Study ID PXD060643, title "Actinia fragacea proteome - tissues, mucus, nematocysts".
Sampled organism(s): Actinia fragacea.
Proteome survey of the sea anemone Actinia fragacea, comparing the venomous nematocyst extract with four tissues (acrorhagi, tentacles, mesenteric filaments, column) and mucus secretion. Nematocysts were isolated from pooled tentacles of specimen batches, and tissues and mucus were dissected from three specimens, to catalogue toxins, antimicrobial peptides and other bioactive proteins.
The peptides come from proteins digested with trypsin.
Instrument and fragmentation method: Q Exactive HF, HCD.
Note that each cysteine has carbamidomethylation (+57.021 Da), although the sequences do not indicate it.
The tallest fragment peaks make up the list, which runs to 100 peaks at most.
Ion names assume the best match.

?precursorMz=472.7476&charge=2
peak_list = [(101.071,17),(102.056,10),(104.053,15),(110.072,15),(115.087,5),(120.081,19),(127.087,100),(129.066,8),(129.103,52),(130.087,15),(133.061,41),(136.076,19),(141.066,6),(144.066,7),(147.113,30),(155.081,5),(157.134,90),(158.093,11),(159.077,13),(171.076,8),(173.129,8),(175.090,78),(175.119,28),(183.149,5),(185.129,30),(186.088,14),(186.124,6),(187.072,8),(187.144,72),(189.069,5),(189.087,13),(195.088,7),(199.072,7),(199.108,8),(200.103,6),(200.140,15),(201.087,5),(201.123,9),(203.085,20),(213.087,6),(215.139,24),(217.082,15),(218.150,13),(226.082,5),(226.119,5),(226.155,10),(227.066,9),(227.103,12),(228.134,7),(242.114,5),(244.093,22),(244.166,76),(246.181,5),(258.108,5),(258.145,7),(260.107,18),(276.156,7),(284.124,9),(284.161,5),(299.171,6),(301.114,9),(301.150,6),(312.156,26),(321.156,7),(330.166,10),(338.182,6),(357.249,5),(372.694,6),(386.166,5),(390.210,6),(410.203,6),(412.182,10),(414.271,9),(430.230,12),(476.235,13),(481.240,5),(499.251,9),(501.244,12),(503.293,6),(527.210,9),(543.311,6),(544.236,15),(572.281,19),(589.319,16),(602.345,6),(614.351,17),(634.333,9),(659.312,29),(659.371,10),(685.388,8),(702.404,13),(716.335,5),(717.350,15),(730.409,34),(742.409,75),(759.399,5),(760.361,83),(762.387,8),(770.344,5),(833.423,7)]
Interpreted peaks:
  147.11 y1 +K
  244.17 y2 +P
  357.25 y3 +L
  414.27 y4 +G
  543.31 y5 +E
  614.35 y6 +A
  685.39 y7 +A
  742.41 y8 +G
  203.09 b2 +AM
  260.11 b3 +G
  129.10 y1-H2O
  130.09 y1-NH3
  226.16 y2-H2O
  175.09 a2
  200.10 int. GAA
  258.11 int. AEG
  102.06 imm E
  104.05 imm M
Matches:
  AMGAAEGLPK	high
PTMs: none
Formula: C40H69N11O13S
Theoretical neutral mass: 943.4797 Da
Error: +1.0 ppm
Intensity explained: 27%
Neutral mass: 943.481 Da
Stretches of unproven order: A1-M2